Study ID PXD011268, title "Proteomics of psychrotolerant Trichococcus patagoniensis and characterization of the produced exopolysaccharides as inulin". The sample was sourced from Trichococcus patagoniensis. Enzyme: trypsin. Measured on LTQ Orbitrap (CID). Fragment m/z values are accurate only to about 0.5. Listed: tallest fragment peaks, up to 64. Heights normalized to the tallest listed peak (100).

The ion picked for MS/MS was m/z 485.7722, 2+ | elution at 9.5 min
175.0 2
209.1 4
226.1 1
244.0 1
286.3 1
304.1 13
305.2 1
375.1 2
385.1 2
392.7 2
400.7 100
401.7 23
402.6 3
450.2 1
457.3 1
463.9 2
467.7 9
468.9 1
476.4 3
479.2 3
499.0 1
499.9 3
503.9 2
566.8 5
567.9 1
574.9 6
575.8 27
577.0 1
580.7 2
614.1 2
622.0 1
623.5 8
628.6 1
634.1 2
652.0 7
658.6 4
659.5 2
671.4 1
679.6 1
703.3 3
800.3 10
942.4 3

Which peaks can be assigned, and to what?
175.0  y1+ +R
304.1  y2+ +E
375.1  y3+ +A
703.3  y6+ +KAE
800.3  y7+ +P
400.7  y7++

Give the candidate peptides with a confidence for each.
{"GIPKAEAER": 0.99}

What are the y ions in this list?
y1, y2, y3, y6 and y7.

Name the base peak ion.
At m/z 400.7: y7++, corresponding to the last 7 residues (PKAEAER), charge 2+.

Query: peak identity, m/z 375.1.
At m/z 375.1 the ion is y3+, which denotes the last 3 residues (AER), charge 1+.

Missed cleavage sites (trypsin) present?
1 skipped, after K4.